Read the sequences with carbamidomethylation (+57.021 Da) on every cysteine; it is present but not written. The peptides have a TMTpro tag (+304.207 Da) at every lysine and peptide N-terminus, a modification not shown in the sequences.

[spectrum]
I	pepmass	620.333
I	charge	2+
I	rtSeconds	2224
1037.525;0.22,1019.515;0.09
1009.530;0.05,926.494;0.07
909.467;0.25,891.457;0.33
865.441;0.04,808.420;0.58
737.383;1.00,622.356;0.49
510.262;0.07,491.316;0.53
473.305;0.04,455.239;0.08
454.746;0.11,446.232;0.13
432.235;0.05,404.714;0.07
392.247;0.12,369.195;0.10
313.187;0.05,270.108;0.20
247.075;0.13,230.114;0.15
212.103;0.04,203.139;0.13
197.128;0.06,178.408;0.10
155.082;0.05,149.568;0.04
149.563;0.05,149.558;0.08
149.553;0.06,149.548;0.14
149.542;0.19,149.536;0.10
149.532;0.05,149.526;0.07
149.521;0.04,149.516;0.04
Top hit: SVMDATQIA
Certainty: 99%
Next best: -
PTMs: only the fixed ones; Chemical formula: C46[13C]7H91N11[15N]2O18S; Theoretical neutral mass: 1238.6501 Da; Matched intensity: 68%; Cleavages seen: 7 of 8; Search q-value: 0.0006; Protein's organism: Homo sapiens; Precursor neutral mass: 1238.651 Da; Order taken from the database: I8-A9
Assigned peaks: y2 (203.14); b1 (392.25); b2 (491.32); b3 (622.36); b4 (737.38); b5 (808.42); b6 (909.47); b7 (1037.53); y3-H2O (313.19); b2-H2O (473.31); b6-H2O (891.46); b7-H2O (1019.52); a7 (1009.53); int. TQ-H2O (212.10); int. TQ (230.11); int. MD (247.08)

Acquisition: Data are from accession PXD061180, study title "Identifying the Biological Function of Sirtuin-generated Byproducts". organism=Homo sapiens. Recorded for this sample: strain: HCT116; material: cell lysate; extract: soluble fraction after 48-58 °C heat gradient; multiplexed treatments: water control, O-acetyl-ADP-ribose, ADP-ribose, nicotinamide, NAD, AMP (1 mM each). Enzymatic digestion was performed using trypsin. Mass spectrometer Orbitrap Fusion Lumos, fragmentation HCD.